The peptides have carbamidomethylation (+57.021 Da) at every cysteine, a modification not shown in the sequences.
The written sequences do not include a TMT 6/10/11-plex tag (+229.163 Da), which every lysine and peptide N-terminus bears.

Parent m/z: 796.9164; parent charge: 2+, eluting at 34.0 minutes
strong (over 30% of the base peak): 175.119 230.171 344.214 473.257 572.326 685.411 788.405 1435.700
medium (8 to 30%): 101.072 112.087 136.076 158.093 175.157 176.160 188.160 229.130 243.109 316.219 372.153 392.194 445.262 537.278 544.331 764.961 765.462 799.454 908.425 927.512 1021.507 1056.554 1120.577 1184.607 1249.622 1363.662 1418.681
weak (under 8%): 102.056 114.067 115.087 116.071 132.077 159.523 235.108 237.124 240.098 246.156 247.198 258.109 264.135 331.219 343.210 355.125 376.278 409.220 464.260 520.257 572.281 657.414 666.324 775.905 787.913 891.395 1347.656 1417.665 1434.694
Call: NEVINQEQYAR, high, 99%
Modifications: only the fixed ones | Theoretical neutral mass: 1591.8157 Da | Precursor mass error: +1.6 ppm | Explained intensity: 73% | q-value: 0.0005 | Peptide ends: one end was not made by the enzyme
Ions assigned: 101.072 = imm Q; 102.056 = imm E; 112.087 = imm R-NH3; 136.076 = imm Y; 158.093 = y1-NH3; 175.119 = y1; 229.130 = y2-NH3; 230.171 = tag ion; 235.108 = internal YA; 240.098 = internal QE-H2O; 243.109 = internal NQ; 246.156 = y2; 258.109 = internal QE; 316.219 = a1; 344.214 = b1; 372.153 = internal NQE; 392.194 = y3-NH3; 409.220 = y3; 445.262 = a2; 473.257 = b2; 520.257 = y4-NH3; 537.278 = y4; 544.331 = a3; 572.326 = b3; 657.414 = a4; 666.324 = y5; 685.411 = b4; 787.913 = precursor-H2O 2+; 788.405 = precursor-NH3 2+; 799.454 = b5; 891.395 = y7-NH3; 908.425 = y7; 927.512 = b6; 1021.507 = y8; 1056.554 = b7; 1120.577 = y9; 1184.607 = b8; 1249.622 = y10

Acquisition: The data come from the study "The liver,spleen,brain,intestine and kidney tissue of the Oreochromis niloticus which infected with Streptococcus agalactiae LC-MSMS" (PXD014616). The biological material was derived from Oreochromis niloticus niloticus. Experimental condition: fraction: 5. The digest was prepared with trypsin. Acquisition details: instrument Q Exactive, fragmentation HCD.